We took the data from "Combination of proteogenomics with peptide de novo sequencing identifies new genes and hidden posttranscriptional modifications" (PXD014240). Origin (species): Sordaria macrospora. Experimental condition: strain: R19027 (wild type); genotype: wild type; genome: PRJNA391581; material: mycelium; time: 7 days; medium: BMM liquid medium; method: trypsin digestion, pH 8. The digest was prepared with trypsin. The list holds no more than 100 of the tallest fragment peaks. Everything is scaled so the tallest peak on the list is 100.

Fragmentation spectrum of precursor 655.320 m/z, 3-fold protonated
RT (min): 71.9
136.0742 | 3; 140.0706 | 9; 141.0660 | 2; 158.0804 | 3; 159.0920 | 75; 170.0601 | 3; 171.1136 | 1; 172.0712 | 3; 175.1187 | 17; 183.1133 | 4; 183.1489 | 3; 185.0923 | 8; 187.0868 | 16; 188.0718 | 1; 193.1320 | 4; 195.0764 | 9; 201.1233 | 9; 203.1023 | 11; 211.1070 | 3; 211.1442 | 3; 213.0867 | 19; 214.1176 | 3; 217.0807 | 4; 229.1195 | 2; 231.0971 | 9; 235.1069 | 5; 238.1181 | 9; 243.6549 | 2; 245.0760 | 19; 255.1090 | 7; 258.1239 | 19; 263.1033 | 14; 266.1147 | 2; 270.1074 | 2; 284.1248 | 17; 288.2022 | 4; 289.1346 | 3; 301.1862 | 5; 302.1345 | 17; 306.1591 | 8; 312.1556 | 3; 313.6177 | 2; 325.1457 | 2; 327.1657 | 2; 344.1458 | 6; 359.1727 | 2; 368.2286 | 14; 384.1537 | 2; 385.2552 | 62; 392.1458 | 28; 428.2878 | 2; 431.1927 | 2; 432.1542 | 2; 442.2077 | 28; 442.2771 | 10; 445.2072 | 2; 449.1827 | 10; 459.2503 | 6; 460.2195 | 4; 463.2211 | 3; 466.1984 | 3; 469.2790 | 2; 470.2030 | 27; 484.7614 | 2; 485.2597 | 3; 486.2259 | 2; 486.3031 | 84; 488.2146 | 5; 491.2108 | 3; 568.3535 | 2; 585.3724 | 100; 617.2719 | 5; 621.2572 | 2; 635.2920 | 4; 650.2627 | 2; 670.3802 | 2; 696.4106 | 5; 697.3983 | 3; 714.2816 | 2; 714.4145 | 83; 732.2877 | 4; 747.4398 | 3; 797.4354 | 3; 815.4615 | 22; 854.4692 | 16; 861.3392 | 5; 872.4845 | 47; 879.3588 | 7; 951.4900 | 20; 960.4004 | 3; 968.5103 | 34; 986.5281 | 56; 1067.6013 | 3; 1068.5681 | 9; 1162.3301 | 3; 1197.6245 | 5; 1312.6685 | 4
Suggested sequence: ETAWFDEVNGTEVTPLR
Estimated confidence: near certain, 99%
Mods: none | Formula: C87H130N22O30 | Matched intensity: 80% | Bonds covered: 13 of 16 | Source protein: Palmitoyl-protein thioesterase 1 (SMACR_06304, A0A8S8ZCV6) | Location: 248-264 | Order taken from the database: E1-T2, F5-E7
Fragment annotation:
m/z 159.0920: W immonium
m/z 172.0712: internal-NG
m/z 175.1187: y1
m/z 183.1133: internal-VT-H2O
m/z 183.1489: internal-PL-CO
m/z 193.1320: y3 2+
m/z 201.1233: internal-VT
m/z 203.1023: a2
m/z 211.1070: internal-EV-H2O
m/z 211.1442: internal-PL
m/z 213.0867: b2-H2O
m/z 214.1176: internal-VN
m/z 217.0807: internal-DE-CO
m/z 229.1195: internal-EV
m/z 231.0971: b2
m/z 235.1069: internal-FD-CO
m/z 243.6549: y4 2+
m/z 245.0760: internal-DE
m/z 258.1239: internal-AW
m/z 263.1033: internal-FD
m/z 284.1248: b3-H2O
m/z 288.2022: y2
m/z 302.1345: b3
m/z 344.1458: internal-DEV
m/z 359.1727: internal-TAW
m/z 368.2286: y3-NH3
m/z 385.2552: y3
m/z 392.1458: internal-FDE
m/z 449.1827: internal-WFD
m/z 460.2195: a4
m/z 469.2790: y4-NH3
m/z 470.2030: b4-H2O
m/z 484.7614: y9-H2O 2+
m/z 486.3031: y4
m/z 488.2146: b4
m/z 491.2108: internal-FDEV
m/z 585.3724: y5
m/z 617.2719: b5-H2O
m/z 696.4106: y6-H2O
m/z 714.4145: y6
m/z 815.4615: y7
m/z 854.4692: y8-H2O
m/z 861.3392: b7-H2O
m/z 872.4845: y8
m/z 879.3588: b7
m/z 960.4004: b8-H2O
m/z 968.5103: y9-H2O
m/z 986.5281: y9
m/z 1068.5681: y10-NH3